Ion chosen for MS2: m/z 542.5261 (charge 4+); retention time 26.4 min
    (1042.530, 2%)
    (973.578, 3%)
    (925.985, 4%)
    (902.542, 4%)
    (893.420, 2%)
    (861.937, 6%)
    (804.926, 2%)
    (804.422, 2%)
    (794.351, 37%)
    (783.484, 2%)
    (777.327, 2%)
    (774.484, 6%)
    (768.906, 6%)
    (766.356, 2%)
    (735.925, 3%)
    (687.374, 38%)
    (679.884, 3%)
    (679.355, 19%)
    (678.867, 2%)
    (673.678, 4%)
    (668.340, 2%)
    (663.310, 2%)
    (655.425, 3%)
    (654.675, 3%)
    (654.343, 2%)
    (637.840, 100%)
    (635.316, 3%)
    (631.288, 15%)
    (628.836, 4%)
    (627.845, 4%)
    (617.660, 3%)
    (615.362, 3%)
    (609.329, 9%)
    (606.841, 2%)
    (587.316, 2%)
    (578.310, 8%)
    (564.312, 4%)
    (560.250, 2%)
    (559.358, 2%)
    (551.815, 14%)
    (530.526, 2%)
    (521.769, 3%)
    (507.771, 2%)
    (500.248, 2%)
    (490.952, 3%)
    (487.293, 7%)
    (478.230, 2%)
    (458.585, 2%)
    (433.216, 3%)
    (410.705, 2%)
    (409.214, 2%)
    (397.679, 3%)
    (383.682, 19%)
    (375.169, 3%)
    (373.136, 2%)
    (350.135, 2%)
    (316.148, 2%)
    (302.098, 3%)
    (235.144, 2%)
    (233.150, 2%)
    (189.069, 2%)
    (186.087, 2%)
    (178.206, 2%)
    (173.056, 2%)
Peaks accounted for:
173.056  internal GD
186.087  internal GQ
189.069  b2
233.150  y2
302.098  internal GDE
316.148  b6^2+
350.135  internal DAY
373.136  internal GDEA
397.679  b7^2+
458.585  y13^3+
478.230  internal KDAY
487.293  y9^2+
551.815  y10^2+
559.358  y5
560.250  b5
609.329  y11^2+
617.660  y17^3+
628.836  y12-H2O^2+
631.288  b6
637.840  y12^2+
679.355  y19^3+
687.374  y13^2+
766.356  a7
768.906  y14^2+
774.484  y7
777.327  b7-NH3
794.351  b7
804.422  y15^2+
804.926  y15^2+ 13C
861.937  y16^2+
893.420  b8
902.542  y8
925.985  y17^2+
973.578  y9
Sequence: MGQKDAYVGDEAQSKRGILT
Match confidence: 99%
PTMs: none; Monoisotopic mass: 2166.0739 Da; Precursor mass error: +0.6 ppm; Matched intensity: 76%; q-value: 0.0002; Order not shown by the fragments: S14-K15, R16-I18, L19-T20

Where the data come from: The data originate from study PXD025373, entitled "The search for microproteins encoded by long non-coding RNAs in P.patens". The sample material stems from Physcomitrium patens. Peptidomic mass spectrometry of the moss Physcomitrella patens was used to validate translation of small open reading frames predicted in long non-coding RNAs. Sample conditions: material: gametophore; extract: endogenous peptides. Was there a digestion step? No, the peptides were measured without protease treatment. Precursors were fragmented using HCD; instrument: Q Exactive HF.